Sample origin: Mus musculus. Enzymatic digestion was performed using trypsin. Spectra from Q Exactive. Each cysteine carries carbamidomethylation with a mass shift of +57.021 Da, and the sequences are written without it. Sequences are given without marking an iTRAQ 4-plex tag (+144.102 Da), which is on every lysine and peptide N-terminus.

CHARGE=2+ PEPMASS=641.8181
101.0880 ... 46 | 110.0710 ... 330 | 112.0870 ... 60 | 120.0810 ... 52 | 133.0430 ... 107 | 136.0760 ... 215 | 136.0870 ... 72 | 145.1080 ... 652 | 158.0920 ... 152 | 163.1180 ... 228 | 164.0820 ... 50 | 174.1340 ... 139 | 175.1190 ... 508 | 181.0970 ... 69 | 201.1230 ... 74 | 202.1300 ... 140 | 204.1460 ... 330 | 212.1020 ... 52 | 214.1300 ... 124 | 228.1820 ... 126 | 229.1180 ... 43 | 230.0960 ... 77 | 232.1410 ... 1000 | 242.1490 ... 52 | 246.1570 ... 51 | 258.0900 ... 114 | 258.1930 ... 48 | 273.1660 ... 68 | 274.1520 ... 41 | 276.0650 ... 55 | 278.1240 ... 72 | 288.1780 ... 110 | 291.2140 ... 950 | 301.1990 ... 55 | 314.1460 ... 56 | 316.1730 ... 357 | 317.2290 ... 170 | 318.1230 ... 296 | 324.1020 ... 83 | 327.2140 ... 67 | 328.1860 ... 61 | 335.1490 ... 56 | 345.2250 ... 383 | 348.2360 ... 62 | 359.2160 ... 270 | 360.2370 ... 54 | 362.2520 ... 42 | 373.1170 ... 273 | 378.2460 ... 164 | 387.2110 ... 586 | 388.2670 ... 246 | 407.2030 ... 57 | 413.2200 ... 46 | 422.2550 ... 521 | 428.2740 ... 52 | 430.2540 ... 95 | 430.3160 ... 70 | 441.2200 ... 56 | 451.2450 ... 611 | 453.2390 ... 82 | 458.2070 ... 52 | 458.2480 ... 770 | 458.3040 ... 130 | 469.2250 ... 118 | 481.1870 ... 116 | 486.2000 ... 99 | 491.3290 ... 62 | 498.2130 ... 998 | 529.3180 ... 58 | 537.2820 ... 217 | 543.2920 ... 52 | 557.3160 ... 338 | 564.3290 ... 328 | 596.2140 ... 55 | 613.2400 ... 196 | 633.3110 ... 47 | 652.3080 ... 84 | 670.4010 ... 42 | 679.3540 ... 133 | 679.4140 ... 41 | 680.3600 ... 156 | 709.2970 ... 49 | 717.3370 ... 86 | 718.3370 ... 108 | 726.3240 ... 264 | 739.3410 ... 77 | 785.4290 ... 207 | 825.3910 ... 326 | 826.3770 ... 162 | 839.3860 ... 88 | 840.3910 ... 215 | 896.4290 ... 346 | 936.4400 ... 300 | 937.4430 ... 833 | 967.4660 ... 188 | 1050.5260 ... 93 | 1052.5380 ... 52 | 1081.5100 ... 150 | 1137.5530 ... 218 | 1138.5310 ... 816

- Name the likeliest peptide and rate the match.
  GNAAVLDYCR
Confidence: 0.99
Competing matches: n/a

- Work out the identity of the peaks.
  - y_1, 175.1190
- y_2, 335.1490
- y_3, 498.2130
- y_4, 613.2400
- y_5, 726.3240
- y_6, 825.3910
- y_7, 896.4290
- y_8, 967.4660
- y_9, 1081.5100
- b_1, 202.1300
- b_2, 316.1730
- b_3, 387.2110
- b_4, 458.2480
- b_5, 557.3160
- b_6, 670.4010
- b_7, 785.4290
- y_1-NH3, 158.0920
- y_2-NH3, 318.1230
- y_3-NH3, 481.1870
- y_4-NH3, 596.2140
- y_5-NH3, 709.2970
- b_4-NH3, 441.2200
- a_1, 174.1340
- a_2, 288.1780
- a_3, 359.2160
- a_4, 430.2540
- a_5, 529.3180
- parent-NH3++, 633.3110
- int AAV, 242.1490
- int VLD, 328.1860
- imm R-NH3, 112.0870
- imm C(cam), 133.0430
- imm Y, 136.0760
- cleaved tag, 145.1080

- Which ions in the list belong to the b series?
  b1, b2, b3, b4, b5, b6 and b7.